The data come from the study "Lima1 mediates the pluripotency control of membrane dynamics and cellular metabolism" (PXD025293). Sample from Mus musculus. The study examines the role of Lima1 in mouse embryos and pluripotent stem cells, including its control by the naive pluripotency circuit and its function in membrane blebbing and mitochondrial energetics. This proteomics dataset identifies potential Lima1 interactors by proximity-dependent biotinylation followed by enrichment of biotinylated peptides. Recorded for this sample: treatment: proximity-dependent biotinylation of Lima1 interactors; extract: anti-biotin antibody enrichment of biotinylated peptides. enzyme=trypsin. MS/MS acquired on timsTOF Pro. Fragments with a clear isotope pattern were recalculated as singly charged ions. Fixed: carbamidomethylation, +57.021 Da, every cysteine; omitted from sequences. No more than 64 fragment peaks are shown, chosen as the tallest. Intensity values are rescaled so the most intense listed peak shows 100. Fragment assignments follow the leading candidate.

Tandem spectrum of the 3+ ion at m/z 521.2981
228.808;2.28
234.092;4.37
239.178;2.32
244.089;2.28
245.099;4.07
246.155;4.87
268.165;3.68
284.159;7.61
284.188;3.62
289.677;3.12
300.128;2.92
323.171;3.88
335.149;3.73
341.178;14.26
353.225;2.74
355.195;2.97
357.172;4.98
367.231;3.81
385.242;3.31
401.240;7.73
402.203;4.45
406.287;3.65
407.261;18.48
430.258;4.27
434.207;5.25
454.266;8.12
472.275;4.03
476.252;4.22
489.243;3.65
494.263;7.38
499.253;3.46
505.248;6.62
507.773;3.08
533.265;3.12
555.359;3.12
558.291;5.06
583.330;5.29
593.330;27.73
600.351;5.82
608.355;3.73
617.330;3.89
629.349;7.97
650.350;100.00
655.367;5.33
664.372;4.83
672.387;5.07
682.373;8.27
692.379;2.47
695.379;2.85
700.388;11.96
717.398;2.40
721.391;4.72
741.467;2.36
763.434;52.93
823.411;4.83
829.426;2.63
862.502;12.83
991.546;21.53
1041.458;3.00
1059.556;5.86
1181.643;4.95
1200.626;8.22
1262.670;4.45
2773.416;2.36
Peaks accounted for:
* 407.261 = y3+
* 593.330 = y5+
* 650.350 = y6+
* 763.434 = y7+
* 862.502 = y8+
* 991.546 = y9+
* 472.275 = b5+
* 700.388 = b7+
* 341.178 = b4-H2O+
* 454.266 = b5-H2O+
* 682.373 = b7-H2O+
* 401.240 = int. VSTL
Proposed peptides:
1. AVSTLVEVLGGEFLK [0.99]
Mods: none; Precursor error: -2.5 ppm; Bonds covered: 7 of 14; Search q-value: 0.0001; Peptide ends: one end was not made by the enzyme